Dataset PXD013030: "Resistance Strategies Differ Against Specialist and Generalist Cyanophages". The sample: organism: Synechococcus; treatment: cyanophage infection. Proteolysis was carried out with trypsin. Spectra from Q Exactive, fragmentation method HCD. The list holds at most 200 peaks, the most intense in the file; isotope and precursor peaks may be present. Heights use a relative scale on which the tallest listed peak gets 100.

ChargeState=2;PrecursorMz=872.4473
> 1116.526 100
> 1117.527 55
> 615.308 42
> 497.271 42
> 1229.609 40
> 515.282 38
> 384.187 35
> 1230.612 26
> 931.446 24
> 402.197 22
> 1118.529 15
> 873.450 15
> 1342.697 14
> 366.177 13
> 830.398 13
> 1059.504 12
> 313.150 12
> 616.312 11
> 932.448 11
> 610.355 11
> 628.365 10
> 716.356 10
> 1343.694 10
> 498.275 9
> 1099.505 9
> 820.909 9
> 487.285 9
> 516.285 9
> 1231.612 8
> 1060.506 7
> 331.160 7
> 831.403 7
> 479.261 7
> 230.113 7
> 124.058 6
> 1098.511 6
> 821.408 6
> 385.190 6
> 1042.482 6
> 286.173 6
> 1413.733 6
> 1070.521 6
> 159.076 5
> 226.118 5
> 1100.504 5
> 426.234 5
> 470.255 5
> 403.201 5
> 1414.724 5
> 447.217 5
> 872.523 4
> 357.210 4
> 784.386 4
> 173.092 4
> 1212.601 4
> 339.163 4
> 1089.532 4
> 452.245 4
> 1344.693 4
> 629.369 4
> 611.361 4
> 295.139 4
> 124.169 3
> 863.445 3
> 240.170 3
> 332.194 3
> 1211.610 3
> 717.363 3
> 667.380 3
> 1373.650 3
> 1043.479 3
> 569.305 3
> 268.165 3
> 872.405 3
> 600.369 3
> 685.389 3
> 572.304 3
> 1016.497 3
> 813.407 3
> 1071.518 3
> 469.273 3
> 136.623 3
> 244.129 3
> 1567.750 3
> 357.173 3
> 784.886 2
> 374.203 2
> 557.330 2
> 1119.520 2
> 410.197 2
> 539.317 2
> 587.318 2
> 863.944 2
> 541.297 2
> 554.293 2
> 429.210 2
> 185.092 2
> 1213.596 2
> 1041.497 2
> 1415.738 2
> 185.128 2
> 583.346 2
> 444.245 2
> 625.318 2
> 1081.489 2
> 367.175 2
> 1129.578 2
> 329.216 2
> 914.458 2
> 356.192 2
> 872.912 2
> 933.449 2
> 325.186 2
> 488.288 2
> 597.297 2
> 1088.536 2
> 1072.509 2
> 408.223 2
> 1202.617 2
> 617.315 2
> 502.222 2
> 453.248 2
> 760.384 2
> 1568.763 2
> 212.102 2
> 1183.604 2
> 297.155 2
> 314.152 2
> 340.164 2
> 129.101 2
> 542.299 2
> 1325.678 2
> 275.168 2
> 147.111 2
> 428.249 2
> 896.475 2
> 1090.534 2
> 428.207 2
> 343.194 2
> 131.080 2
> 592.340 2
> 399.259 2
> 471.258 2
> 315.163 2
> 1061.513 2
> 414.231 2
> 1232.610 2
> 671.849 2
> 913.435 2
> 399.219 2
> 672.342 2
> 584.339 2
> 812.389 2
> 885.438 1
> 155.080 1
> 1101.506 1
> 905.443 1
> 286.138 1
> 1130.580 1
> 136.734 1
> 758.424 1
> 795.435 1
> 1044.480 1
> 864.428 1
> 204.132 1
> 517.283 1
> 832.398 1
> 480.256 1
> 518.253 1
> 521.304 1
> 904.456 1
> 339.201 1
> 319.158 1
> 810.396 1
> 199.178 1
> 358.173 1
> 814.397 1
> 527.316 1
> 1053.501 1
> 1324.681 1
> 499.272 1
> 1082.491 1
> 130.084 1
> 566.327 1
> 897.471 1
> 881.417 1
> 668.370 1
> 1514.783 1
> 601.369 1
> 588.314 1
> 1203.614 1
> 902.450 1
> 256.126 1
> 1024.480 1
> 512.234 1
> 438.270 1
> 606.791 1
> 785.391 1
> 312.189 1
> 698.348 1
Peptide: SAATALIGQTNTPAS(+27.99)GGAK
P(correct): 0.90
Mods: formylation on S15 | Elemental formula: C72H122N22O28 | Calculated monoisotopic mass: 1742.8799 Da | Error: +0.1 ppm | Share of listed intensity explained: 75% | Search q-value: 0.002 | Order not shown by the fragments: S1-A2, G17-A18
Annotation:
1116.526 y12
1117.527 y12+i
615.308 y7
497.271 b6-18
1229.609 y13
515.282 b6
384.187 b5-18
1230.612 y13+i
931.446 y10
402.197 b5
1118.529 y12+2i
1342.697 y14
830.398 y9
1059.504 y11
313.150 b4-18
616.312 y7+i
932.448 y10+i
610.355 b7-18
628.365 b7
716.356 y8
1343.694 y14+i
498.275 b6-18+i
1099.505 y12-17
487.285 a6
516.285 b6+i
1231.612 y13+2i
1060.506 y11+i
331.160 b4
831.403 y9+i
230.113 b3
1098.511 y12-18
385.190 b5-18+i
1042.482 y11-17
286.173 int. TAL
1413.733 y15
159.076 b2
226.118 int. AAT-18
1100.504 y12-17+i
403.201 b5+i
447.217 y5
357.210 int. ATAL
173.092 int. AT
1344.693 y14+2i
629.369 b7+i
611.361 b7-18+i
863.445 p-18(2+)
332.194 y4
717.363 y8+i
667.380 b8-18
1043.479 y11-17+i
268.165 int. TAL-18
600.369 a7
685.389 b8
244.129 int. AAT
374.203 a5
863.944 p-18(2+)+i
429.210 y5-18
1041.497 y11-18
185.128 int. AL
1129.578 b12
933.449 y10+2i
488.288 a6+i
597.297 y7-18
617.315 y7+2i
212.102 b3-18
314.152 b4-18+i
129.101 y1-18
1325.678 y14-17
275.168 y3
147.111 y1
896.475 b10-18
131.080 a2
399.259 int. TALI
315.163 y4-17
1061.513 y11+2i
1232.610 y13+3i
671.849 y14(2+)
913.435 y10-18
812.389 y9-18
155.080 int. AT-18
1101.506 y12-17+2i
1130.580 b12+i
795.435 b9-18
1044.480 y11-17+2i
517.283 b6+2i
518.253 y6
1324.681 y14-18
130.084 y1-17
897.471 b10-18+i
1514.783 y16
601.369 a7+i
606.791 y13-17(2+)
698.348 y8-18